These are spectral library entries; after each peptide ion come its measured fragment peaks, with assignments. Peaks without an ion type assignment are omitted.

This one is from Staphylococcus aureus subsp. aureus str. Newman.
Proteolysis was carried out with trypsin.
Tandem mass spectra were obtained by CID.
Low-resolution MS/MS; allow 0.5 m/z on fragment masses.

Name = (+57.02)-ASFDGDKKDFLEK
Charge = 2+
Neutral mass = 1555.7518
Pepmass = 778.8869
389.25 : 7 y3
478.26 : 10 b4
535.28 : 8 b5
536.33 : 34 y4
540.38 : 8 y9^2+
632.57 : 8 b11-18^2+
650.36 : 20 b6
671.53 : 28 y11^2+
706.02 : 29 b12^2+ or y12-18^2+
714.94 : 88 y12^2+
769.83 : 100 prec-18^2+
906.50 : 7 b8
907.59 : 32 y7
908.60 : 7 y7 13C
1021.58 : 26 b9
1022.49 : 11 b9 13C
1079.61 : 40 y9
1080.60 : 16 y9 13C
1168.65 : 8 b10
1194.72 : 14 y10
1281.67 : 13 b11
1282.66 : 12 b11 13C
1341.68 : 10 y11
1410.83 : 16 b12
1411.83 : 8 b12 13C
Estimated probability: 85%

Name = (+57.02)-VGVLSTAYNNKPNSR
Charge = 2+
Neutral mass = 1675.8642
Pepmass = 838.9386
285.29 : 6 a3
313.11 : 49 b3
426.30 : 26 b4
455.24 : 6 y4-18
473.21 : 100 y4
474.16 : 12 y4 13C
495.36 : 7 b5-18
513.28 : 9 b5
583.07 : 6 y10^2+
596.40 : 15 b6-18
601.27 : 19 y5
626.38 : 23 y11^2+
667.34 : 14 b7-18
668.31 : 7 b7-18 13C
683.00 : 46 y12^2+
715.39 : 16 y6
732.60 : 25 y13^2+
760.78 : 14 y14^2+
812.50 : 14 y7-17
813.51 : 6 y7-17 13C
829.61 : 78 y7
830.51 : 52 y7 13C
848.58 : 10 b8
975.49 : 14 y8-17
976.48 : 6 y8-17 13C
992.56 : 74 y8
993.49 : 27 y8 13C
1063.52 : 61 y9
1064.53 : 18 y9 13C
1076.68 : 7 b10
1164.62 : 37 y10
1165.58 : 29 y10 13C
1187.67 : 8 b11-17
1204.82 : 10 b11
1233.79 : 7 y11-18
1251.70 : 55 y11
1252.62 : 32 y11 13C
1346.73 : 7 y12-18
1347.75 : 9 y12-17
1348.76 : 6 y12-17 13C
1364.78 : 43 y12
1365.79 : 26 y12 13C
Estimated probability: 90%